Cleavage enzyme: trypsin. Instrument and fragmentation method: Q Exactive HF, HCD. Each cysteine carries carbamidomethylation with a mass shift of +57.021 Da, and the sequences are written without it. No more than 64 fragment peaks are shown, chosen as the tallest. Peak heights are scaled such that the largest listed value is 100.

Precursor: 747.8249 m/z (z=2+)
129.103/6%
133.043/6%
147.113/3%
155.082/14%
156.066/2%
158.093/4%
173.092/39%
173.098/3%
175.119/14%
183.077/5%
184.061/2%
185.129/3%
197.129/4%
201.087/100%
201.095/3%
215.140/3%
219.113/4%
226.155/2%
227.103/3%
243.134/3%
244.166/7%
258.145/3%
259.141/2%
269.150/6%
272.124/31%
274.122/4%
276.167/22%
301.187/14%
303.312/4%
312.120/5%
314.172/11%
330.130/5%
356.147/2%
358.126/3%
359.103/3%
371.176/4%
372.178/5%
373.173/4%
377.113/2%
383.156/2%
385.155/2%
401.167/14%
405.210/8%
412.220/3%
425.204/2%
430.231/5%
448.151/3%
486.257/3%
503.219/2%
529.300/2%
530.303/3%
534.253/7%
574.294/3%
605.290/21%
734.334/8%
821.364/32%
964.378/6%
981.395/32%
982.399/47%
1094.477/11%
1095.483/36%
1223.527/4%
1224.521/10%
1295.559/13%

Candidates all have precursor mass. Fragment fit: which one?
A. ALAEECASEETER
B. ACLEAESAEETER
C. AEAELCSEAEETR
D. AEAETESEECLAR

C: AEAELCSEAEETR.

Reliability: 99%
Identified fragments: imm. C(cam) at 133.043, y1-NH3 at 158.093, a2 at 173.092, y1 at 175.119, b2-H2O at 183.077, b2 at 201.087, EL-CO internal at 215.140, EL internal at 243.134, y2-NH3 at 259.141, b3 at 272.124, LC internal at 274.122, y2 at 276.167, EAE-H2O internal at 312.120, AEL internal at 314.172, EAE internal at 330.130, CSE-H2O internal at 359.103, a4 at 373.173, CSE internal at 377.113, b4-H2O at 383.156, b4 at 401.167, y3 at 405.210, CSEA internal at 448.151, y4 at 534.253, y5 at 605.290, y6 at 734.334, y7 at 821.364, y8-NH3 at 964.378, y8 at 981.395, y9 at 1094.477, y10 at 1223.527